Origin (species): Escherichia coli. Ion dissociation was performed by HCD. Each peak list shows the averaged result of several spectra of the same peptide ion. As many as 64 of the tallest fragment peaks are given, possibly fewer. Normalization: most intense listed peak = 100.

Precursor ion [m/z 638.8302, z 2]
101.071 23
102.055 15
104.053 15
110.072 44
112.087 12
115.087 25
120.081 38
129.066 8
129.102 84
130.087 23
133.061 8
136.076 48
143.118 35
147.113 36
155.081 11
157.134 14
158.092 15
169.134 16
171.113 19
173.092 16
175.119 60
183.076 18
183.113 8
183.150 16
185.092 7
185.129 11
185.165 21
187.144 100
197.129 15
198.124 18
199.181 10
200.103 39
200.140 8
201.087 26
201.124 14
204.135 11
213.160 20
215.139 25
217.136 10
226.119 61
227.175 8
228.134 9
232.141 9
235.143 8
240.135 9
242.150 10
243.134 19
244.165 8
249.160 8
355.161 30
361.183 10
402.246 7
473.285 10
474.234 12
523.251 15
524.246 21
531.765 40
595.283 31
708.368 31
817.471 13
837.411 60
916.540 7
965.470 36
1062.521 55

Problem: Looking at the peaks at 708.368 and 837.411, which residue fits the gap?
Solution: Gap 129.043: glutamate (E), residue mass 129.043.

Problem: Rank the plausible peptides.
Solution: TIPQELAYGER
ID confidence: 0.99

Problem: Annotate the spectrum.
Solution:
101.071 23 Imm-Q
102.055 15 Imm-E
104.053 15 unassigned
110.072 44 unassigned
112.087 12 Imm-R-NH3
115.087 25 unassigned
120.081 38 unassigned
129.066 8 unassigned
129.102 84 unassigned
130.087 23 unassigned
133.061 8 unassigned
136.076 48 Imm-Y
143.118 35 unassigned
147.113 36 unassigned
155.081 11 unassigned
157.134 14 unassigned
158.092 15 y1-NH3
169.134 16 unassigned
171.113 19 unassigned
173.092 16 unassigned
175.119 60 y1
183.076 18 unassigned
183.113 8 unassigned
183.150 16 unassigned
185.092 7 unassigned
185.129 11 unassigned
185.165 21 unassigned
187.144 100 a2
197.129 15 b2-H2O
198.124 18 unassigned
199.181 10 unassigned
200.103 39 unassigned
200.140 8 unassigned
201.087 26 unassigned
201.124 14 unassigned
204.135 11 unassigned
213.160 20 unassigned
215.139 25 b2
217.136 10 unassigned
226.119 61 unassigned
227.175 8 unassigned
228.134 9 unassigned
232.141 9 unassigned
235.143 8 unassigned
240.135 9 unassigned
242.150 10 unassigned
243.134 19 unassigned
244.165 8 unassigned
249.160 8 unassigned
355.161 30 int(PQE)
361.183 10 y3
402.246 7 unassigned
473.285 10 unassigned
474.234 12 y8-H2O(2+)
523.251 15 y9-NH3(2+)
524.246 21 y4
531.765 40 y9(2+)
595.283 31 y5
708.368 31 y6
817.471 13 unassigned
837.411 60 y7
916.540 7 unassigned
965.470 36 y8
1062.521 55 y9